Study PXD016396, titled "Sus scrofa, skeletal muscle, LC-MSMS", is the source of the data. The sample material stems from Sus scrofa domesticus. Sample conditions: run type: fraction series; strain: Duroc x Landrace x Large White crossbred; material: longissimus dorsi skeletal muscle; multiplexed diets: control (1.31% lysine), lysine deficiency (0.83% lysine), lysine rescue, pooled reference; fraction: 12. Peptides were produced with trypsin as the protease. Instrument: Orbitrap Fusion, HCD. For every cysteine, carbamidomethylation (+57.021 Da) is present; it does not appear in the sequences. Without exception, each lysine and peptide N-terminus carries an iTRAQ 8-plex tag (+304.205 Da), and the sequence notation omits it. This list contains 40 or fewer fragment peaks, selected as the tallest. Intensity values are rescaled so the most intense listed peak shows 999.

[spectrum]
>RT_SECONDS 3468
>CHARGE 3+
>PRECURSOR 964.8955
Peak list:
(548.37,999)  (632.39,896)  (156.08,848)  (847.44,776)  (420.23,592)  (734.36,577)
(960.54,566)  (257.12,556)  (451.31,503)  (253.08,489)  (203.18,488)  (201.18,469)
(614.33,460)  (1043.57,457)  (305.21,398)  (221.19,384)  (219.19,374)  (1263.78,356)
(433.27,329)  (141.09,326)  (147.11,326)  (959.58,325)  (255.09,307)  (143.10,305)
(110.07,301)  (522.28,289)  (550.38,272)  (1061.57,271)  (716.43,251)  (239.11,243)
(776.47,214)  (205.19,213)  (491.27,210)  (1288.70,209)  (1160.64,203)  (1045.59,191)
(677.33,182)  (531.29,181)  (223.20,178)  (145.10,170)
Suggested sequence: DAGEGLLTVQILDPEGKPK (confident)
PTMs: only the fixed ones
Elemental formula: C108[13C]21H218N31[15N]3O39
Error: -3.1 ppm
Explained intensity: 43%
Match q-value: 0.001
Measured neutral mass: 2891.665 Da
Ion assignments: b_1 420.23, y_1 451.31, b_2 491.27, y_2 548.37, y_6²⁺ 632.39, b_4 677.33, b_5 734.36, b_6 847.44, b_7 960.54, b_8-H2O 1043.57, b_8 1061.57, b_9 1160.64, y_6 1263.78, b_10 1288.70